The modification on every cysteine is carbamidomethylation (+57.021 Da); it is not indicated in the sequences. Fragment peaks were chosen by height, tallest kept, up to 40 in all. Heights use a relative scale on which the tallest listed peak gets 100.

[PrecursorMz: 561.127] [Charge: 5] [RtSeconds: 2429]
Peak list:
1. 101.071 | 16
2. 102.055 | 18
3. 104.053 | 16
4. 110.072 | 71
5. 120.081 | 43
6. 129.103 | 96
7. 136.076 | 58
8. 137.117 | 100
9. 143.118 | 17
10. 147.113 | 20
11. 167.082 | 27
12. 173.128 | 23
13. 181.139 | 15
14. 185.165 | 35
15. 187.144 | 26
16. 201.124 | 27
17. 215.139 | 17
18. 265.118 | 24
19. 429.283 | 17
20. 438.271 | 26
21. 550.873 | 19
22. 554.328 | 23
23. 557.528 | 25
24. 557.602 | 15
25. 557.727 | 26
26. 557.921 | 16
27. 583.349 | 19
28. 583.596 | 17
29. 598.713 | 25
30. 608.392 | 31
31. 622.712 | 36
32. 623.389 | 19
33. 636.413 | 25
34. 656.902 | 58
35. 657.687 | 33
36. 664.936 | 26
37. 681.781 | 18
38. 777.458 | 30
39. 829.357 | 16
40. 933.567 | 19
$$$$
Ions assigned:
147.113 y1 +K
429.283 y7 2+
656.902 y11 2+
438.271 y11 3+
933.567 y17 2+
622.712 y17 3+
777.458 y21 3+
129.103 y1-H2O
201.124 y2-NH3
101.071 a1
557.528 precursor-H2O 5+
557.727 precursor-NH3 5+
554.328 internal PGKATV
102.055 imm(E)
104.053 imm(M)
110.072 imm(H)
Sequences that fit:
#1 QMVIDVLHPGKATVPKTEIREKLAK, 60%
Precursor neutral mass: 2800.599 Da

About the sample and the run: The specimen is from Homo sapiens. Sample details: material: cell lysate; method: SILAC, Q Exactive; silac pair: MCF-10A vs MCF-7. The peptides result from digestion with trypsin. Fragmented using HCD.